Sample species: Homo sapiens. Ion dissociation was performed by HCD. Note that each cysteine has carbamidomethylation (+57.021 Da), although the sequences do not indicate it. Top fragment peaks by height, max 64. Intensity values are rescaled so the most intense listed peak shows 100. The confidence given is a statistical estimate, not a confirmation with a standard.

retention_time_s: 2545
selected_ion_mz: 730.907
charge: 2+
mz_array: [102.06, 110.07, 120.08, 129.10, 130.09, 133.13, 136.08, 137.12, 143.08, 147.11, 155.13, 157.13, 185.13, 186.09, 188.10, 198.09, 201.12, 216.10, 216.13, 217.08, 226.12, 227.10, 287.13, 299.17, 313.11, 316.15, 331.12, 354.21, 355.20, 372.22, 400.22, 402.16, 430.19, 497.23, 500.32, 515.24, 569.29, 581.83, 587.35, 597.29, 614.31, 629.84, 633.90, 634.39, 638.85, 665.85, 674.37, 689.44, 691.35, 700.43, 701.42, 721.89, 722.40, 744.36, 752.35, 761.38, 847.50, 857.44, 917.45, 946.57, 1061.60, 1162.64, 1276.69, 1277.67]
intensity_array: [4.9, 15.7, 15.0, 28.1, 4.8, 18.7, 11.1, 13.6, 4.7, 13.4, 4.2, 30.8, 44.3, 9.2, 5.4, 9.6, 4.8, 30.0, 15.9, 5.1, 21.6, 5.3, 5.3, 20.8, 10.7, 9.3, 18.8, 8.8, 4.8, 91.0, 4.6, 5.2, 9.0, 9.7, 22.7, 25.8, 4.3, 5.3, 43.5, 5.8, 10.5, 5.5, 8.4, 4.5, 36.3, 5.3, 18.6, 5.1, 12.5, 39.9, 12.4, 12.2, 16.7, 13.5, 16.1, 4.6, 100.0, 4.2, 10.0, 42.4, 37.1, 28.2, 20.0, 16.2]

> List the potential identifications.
{"LANTDVFLSKPQK": "99%"}

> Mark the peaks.
147.11 -> y1 | 372.22 -> y3 | 500.32 -> y4 | 587.35 -> y5 | 700.43 -> y6 | 847.50 -> y7 | 946.57 -> y8 | 1061.60 -> y9 | 1162.64 -> y10 | 581.83 -> y10^2 | 1276.69 -> y11 | 638.85 -> y11^2 | 674.37 -> y12^2 | 185.13 -> b2 | 299.17 -> b3 | 400.22 -> b4 | 515.24 -> b5 | 614.31 -> b6 | 761.38 -> b7 | 129.10 -> y1-H2O | 130.09 -> y1-NH3 | 354.21 -> y3-H2O | 355.20 -> y3-NH3 | 629.84 -> y11-H2O^2 | 665.85 -> y12-NH3^2 | 497.23 -> b5-H2O | 597.29 -> b6-NH3 | 744.36 -> b7-NH3 | 857.44 -> b8-NH3 | 157.13 -> a2 | 721.89 -> prec-H2O^2 | 722.40 -> prec-NH3^2 | 186.09 -> AN internal | 188.10 -> NT-CO internal | 198.09 -> NT-H2O internal | 201.12 -> LS internal | 216.10 -> NT internal | 216.13 -> SK internal | 217.08 -> TD internal | 226.12 -> PQ internal | 287.13 -> ANT internal | 313.11 -> NTD-H2O internal | 316.15 -> TDV internal | 331.12 -> NTD internal | 402.16 -> ANTD internal | 430.19 -> NTDV internal | 120.08 -> imm. F

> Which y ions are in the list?
y1, y3, y4, y5, y6, y7, y8, y9, y10, y11 and y12.

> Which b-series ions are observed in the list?
b2, b3, b4, b5, b6 and b7.

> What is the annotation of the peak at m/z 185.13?
You are looking at b2 at m/z 185.13, which corresponds to the first 2 residues (LA), charge 1+.